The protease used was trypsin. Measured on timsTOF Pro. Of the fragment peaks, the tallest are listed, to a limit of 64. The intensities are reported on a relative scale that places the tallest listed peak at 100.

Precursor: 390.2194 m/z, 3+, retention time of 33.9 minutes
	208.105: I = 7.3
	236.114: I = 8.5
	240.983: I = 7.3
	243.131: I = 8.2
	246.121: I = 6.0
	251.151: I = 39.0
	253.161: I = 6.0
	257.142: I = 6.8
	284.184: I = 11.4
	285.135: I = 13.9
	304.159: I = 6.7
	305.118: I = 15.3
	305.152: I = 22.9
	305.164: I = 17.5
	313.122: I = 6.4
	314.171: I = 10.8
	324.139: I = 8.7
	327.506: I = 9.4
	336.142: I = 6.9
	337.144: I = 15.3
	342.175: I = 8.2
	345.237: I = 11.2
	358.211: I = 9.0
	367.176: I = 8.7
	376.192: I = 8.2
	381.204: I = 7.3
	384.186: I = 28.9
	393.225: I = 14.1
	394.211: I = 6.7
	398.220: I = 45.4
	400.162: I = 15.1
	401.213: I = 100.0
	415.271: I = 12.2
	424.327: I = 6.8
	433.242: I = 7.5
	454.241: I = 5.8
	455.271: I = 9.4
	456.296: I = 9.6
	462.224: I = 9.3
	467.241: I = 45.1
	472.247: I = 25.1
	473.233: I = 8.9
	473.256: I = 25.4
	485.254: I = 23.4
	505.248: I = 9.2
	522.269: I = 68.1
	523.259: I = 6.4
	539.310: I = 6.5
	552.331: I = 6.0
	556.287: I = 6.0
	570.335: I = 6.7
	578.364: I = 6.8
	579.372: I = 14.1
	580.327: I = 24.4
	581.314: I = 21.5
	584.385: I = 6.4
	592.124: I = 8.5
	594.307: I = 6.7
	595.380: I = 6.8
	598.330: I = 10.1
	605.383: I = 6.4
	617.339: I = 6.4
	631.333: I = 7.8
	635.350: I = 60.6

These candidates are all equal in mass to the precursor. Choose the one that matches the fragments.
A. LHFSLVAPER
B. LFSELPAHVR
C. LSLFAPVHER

A.

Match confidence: 0.99
Explained peaks:
- b4 2+, 243.131
- b2, 251.151
- y2, 304.159
- y3-NH3, 384.186
- b3, 398.220
- y3, 401.213
- b8 2+, 433.242
- y4-H2O, 454.241
- b4-H2O, 467.241
- y4, 472.247
- b4, 485.254
- a5, 570.335
- b5-H2O, 580.327
- b5, 598.330